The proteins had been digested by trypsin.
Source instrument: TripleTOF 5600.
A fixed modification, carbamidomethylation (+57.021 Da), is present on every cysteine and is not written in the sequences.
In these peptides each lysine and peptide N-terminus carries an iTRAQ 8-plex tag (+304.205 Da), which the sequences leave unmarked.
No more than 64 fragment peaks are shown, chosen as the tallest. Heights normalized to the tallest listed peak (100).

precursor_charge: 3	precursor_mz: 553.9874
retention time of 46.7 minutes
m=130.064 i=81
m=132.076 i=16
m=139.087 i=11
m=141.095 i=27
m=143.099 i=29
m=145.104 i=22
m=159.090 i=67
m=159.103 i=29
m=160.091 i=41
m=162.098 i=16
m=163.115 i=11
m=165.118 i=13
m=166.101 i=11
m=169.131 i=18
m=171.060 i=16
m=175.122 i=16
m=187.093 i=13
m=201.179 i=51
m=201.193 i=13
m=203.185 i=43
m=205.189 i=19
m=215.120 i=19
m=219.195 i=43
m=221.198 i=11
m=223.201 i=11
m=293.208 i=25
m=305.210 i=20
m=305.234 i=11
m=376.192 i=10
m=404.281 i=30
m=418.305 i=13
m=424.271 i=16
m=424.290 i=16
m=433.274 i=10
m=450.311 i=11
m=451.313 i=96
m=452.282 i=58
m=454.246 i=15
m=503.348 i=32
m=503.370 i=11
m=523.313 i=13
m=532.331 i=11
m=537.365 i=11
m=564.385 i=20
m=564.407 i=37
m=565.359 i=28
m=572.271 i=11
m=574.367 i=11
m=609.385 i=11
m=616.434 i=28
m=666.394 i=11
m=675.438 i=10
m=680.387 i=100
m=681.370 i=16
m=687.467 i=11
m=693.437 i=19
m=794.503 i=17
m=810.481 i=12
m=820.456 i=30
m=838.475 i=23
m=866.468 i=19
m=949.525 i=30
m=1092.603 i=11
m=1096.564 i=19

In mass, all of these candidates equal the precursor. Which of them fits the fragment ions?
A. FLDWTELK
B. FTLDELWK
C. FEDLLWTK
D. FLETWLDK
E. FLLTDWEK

A, that is, FLDWTELK. b and y ions with a match: 9 for A, 2 for B, 2 for C, 3 for D and 3 for E.

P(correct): 99%
Interpreted peaks:
imm. W 159.090
cleaved tag 305.210
a1 424.290
y1 451.313
b1 452.282
a2 537.365
y2 564.407
b2 565.359
y3-H2O 675.438
b3 680.387
y3 693.437
y4 794.503
a4 838.475
b4 866.468
b5-H2O 949.525
b6 1096.564